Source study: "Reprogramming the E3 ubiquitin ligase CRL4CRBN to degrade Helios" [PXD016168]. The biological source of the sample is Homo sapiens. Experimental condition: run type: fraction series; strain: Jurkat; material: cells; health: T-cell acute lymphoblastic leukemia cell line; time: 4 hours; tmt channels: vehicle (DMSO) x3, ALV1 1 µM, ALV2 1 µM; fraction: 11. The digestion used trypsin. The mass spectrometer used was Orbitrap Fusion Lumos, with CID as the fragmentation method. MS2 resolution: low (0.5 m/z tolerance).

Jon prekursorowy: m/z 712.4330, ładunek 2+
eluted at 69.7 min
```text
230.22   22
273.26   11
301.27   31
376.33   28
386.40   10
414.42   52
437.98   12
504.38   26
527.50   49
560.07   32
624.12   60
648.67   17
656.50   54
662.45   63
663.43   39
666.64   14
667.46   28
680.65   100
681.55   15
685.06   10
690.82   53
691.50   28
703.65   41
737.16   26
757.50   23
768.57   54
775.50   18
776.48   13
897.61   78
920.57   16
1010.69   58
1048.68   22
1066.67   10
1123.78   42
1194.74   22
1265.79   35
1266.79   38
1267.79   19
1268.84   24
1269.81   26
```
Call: [TMT6plex]-ALIETYQK[TMT6plex] (prob. 99%)
Calculated monoisotopic mass: 1422.8488 Da
Precursor mass error: +1.9 ppm
Source protein: Outer kinetochore KNL1 complex subunit KNL1 (KNL1, Q8NG31)
Taxon: Homo sapiens
Observed mass: 1422.851 Da
Interpreted peaks:
ion	m/z
y5	897.61
y6	1010.69
b4	656.50
y4	768.57
b2	414.42
b3	527.50
y7	1123.78
prec-18(2+)	703.65
b1	301.27
y1	376.33
y3	667.46
y2	504.38
b5	757.50
b7	1048.68
b6	920.57
a1	273.26
a2	386.40